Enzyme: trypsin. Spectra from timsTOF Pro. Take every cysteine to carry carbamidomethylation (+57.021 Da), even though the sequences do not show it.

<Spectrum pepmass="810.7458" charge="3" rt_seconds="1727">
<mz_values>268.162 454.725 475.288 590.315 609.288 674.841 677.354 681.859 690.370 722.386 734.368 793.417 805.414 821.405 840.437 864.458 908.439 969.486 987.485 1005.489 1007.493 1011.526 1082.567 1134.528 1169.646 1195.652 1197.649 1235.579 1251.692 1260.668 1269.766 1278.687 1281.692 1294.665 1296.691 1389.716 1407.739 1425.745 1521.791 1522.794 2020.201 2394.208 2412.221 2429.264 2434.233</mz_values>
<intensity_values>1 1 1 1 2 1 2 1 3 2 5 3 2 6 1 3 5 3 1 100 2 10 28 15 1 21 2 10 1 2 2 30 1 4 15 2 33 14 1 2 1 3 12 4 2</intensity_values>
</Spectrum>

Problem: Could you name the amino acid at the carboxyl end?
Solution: K, lysine.

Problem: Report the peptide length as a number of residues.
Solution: A total of 25 residues.

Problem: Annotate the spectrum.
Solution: 475.288 y5, 590.315 y6, 677.354 y7, 734.368 y8, 821.405 y9, 908.439 y10, 454.725 y10++, 1005.489 y11, 1134.528 y12, 1235.579 y13, 674.841 y14++, 722.386 b7, 793.417 b8, 864.458 b9, 1011.526 b10, 1082.567 b11, 1195.652 b12, 1296.691 b13, 1425.745 b14, 1522.794 b15, 805.414 b16++, 987.485 y11-H2O, 268.162 b3-H2O, 1278.687 b13-H2O, 1407.739 b14-H2O

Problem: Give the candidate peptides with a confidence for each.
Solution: LATGEHIAAFALTEPSSGSDAGSIK 0.99

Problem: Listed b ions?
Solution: b7, b8, b9, b10, b11, b12, b13, b14, b15 and b16.